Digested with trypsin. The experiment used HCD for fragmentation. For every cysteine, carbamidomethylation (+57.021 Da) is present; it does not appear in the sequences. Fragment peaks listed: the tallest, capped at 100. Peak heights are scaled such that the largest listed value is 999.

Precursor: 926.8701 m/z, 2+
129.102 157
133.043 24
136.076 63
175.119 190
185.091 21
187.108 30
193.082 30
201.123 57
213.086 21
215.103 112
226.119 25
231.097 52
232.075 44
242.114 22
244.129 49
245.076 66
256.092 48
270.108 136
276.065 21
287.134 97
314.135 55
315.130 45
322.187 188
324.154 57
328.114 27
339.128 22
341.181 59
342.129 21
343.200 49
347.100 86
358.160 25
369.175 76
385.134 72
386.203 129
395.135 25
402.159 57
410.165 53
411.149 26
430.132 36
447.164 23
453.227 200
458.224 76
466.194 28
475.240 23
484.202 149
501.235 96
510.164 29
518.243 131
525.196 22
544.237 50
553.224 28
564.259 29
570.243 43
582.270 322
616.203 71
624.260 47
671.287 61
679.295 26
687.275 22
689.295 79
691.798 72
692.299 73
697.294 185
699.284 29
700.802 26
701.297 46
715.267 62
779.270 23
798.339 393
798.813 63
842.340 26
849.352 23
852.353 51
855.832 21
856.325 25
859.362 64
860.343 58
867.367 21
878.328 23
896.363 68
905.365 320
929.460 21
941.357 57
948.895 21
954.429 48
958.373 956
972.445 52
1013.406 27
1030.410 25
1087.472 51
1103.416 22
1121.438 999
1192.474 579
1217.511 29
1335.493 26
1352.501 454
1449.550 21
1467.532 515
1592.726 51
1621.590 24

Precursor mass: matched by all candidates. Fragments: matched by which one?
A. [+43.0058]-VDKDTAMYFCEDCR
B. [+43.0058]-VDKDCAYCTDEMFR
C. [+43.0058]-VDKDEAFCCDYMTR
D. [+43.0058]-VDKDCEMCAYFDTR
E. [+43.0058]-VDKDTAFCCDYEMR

Choice B ([+43.0058]-VDKDCAYCTDEMFR). b and y ions that find a matching peak: 7 for A, 14 for B, 7 for C, 7 for D and 6 for E.

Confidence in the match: 98%
Peak labels: 175.119: y_1, 322.187: y_2, 453.227: y_3, 582.270: y_4, 697.294: y_5, 798.339: y_6, 958.373: y_7, 1121.438: y_8, 1192.474: y_9, 1352.501: y_10, 1467.532: y_11, 855.832: y_13(2+), 386.203: b_3, 501.235: b_4, 564.259: y_4-18, 941.357: y_7-17, 369.175: b_3-17, 484.202: b_4-17, 715.267: b_6-17, 878.328: b_7-17, 232.075: CA internal, 244.129: DK internal, 245.076: DE internal, 276.065: DC internal, 347.100: DCA internal, 395.135: CAY internal, 510.164: DCAY internal, 133.043: imm(C(cam)), 136.076: imm(Y)